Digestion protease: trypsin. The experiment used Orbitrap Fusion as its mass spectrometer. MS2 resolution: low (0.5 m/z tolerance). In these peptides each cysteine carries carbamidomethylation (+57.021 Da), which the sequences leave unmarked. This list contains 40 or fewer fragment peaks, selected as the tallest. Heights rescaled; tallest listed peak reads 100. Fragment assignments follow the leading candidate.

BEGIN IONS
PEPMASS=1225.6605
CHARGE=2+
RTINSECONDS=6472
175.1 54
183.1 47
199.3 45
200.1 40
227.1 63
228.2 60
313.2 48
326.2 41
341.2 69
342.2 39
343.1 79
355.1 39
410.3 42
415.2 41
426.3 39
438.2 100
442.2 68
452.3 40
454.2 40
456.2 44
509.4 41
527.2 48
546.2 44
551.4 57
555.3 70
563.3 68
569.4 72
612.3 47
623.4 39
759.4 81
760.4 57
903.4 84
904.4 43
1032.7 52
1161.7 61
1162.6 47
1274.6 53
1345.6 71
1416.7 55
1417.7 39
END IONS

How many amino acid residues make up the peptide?
Its length is 25 residues.

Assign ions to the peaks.
y1 (175.1); y5 (563.3); y7 (759.4); y9 (903.4); y11 (1161.7); y12 (1274.6); y13 (1345.6); y14 (1416.7); b2 (227.1); b4 (341.2); b5 (454.2); b6 (569.4); b6-H2O (551.4); a2 (199.3); a5 (426.3); y9 iso1 (904.4); y11 iso1 (1162.6); y14 iso1 (1417.7)

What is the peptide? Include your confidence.
1) LLGGIDVGPLVAAIEEGSPVTTGER	99%

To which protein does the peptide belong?
Magnesium chelatase (MSMEG_5512, A0R3L1), residues 377 to 401; number of other genes with the same peptide: 1.

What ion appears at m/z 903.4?
For m/z 903.4, the assignment is y9: the last 9 residues (GSPVTTGER), charge 1+.

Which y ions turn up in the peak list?
y1, y5, y7, y9, y11, y12, y13 and y14.

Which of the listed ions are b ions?
b2, b4, b5 and b6.